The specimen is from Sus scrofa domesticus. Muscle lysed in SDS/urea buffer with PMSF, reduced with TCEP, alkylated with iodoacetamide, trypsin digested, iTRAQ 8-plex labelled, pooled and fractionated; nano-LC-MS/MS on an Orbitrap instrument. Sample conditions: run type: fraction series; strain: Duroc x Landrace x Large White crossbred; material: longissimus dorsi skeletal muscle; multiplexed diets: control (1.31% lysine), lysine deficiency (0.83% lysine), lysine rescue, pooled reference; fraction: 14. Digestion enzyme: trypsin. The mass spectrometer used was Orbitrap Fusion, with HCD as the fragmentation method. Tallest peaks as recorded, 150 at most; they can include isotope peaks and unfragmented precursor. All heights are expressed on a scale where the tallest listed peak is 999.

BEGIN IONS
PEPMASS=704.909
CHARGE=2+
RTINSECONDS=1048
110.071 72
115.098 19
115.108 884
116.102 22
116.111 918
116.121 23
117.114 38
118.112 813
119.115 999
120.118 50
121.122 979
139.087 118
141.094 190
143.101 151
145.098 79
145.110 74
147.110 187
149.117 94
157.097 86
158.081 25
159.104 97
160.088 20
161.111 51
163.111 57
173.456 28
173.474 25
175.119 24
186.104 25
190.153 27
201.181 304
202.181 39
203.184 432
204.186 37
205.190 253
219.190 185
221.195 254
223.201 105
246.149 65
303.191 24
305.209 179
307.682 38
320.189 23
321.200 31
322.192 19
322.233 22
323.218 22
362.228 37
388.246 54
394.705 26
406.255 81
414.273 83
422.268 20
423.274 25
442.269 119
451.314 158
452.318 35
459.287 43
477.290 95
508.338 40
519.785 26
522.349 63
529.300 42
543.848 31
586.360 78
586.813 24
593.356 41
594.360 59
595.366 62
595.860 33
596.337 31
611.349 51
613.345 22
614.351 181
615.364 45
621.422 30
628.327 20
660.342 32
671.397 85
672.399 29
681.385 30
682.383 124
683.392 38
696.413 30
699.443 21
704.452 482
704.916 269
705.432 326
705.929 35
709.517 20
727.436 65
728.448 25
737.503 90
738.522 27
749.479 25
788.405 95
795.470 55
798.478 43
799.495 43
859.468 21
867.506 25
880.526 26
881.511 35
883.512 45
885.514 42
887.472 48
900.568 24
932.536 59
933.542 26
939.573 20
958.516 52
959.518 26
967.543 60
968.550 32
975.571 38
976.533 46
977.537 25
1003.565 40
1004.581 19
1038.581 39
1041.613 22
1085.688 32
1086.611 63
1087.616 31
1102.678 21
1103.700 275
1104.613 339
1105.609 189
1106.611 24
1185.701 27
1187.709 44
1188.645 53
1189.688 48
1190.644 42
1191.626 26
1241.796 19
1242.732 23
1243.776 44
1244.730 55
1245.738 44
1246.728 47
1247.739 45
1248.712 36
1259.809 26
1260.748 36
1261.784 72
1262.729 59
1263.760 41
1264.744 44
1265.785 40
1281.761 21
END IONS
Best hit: (itraq8)-HSMQVAK(itraq8), probability 70%
Neutral mass: 1407.803 Da
Peak assignments: immonium H 110.07, reporter ion 115.11, reporter ion 116.10, reporter ion 116.11, reporter ion 116.12, reporter ion 117.11, reporter ion 118.11, reporter ion 119.12, reporter ion 120.12, reporter ion 121.12, b4++ 394.71, a1 414.27, b1 442.27, y1 451.31, y1 isotope 452.32, y2 522.35, b2 529.30, y3 621.42, b3 660.34, precursor-NH3++ 696.41, precursor++ 704.92, y4 749.48, b4 788.41, y5 880.53, b5 887.47, b6 958.52, b6 isotope 959.52, y6 967.54, y6 isotope 968.55